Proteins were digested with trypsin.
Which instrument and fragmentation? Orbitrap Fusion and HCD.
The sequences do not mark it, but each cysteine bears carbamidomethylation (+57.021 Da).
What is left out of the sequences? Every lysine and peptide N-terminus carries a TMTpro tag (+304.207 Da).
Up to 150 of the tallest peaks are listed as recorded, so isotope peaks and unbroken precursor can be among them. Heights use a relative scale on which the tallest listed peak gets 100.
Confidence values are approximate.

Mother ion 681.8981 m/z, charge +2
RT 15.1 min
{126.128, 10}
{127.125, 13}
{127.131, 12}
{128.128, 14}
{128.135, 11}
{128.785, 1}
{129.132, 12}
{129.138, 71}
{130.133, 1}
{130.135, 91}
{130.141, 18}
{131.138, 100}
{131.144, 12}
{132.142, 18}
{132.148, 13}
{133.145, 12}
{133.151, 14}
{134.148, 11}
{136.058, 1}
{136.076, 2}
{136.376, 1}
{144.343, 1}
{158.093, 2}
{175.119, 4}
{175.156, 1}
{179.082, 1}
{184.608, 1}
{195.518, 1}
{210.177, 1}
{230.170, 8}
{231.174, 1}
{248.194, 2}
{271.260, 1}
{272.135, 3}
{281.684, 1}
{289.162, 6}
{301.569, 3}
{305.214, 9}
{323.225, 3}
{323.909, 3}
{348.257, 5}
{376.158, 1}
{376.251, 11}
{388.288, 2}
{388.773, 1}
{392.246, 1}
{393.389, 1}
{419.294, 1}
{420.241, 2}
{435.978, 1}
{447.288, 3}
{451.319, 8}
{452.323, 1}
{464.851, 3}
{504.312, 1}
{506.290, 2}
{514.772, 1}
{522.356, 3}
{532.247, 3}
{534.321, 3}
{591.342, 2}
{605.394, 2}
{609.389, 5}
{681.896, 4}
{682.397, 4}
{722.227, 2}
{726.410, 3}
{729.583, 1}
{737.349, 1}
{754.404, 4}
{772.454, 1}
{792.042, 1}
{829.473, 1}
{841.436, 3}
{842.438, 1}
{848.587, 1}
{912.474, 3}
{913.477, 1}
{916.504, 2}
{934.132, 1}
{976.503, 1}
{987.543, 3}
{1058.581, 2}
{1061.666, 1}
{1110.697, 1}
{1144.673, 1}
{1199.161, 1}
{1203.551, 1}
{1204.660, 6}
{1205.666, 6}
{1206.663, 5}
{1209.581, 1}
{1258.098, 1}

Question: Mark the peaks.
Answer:
  126.13 reporter
  127.13 reporter
  127.13 reporter
  128.13 reporter
  128.14 reporter
  129.13 reporter
  129.14 reporter
  130.13 reporter
  130.14 reporter
  130.14 reporter
  131.14 reporter
  131.14 reporter
  132.14 reporter
  132.15 reporter
  133.15 reporter
  133.15 reporter
  134.15 reporter
  136.08 Imm-Y
  305.21 whole tag
  348.26 a1
  376.25 b1
  419.29 a2
  447.29 b2
  451.32 y1
  452.32 y1 iso1
  522.36 y2
  534.32 b3
  591.34 b4
  609.39 y3
  681.90 precursor++
  682.40 precursor++ iso1
  726.41 a5
  754.40 b5
  772.45 y4
  829.47 y5
  841.44 b6
  842.44 b6 iso1
  912.47 b7
  913.48 b7 iso1
  916.50 y6
  987.54 y7

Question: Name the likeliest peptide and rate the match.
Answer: AASGYSAK
P(correct): 0.99

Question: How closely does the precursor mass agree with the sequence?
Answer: Calculated m/z 681.8973 implies an error of +1.2 ppm.

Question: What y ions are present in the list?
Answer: y1, y2, y3, y4, y5, y6 and y7.

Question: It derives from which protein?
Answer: Valine--tRNA ligase (Vars1, Q04462), residues 1223 to 1230 (shared; other genes: 2).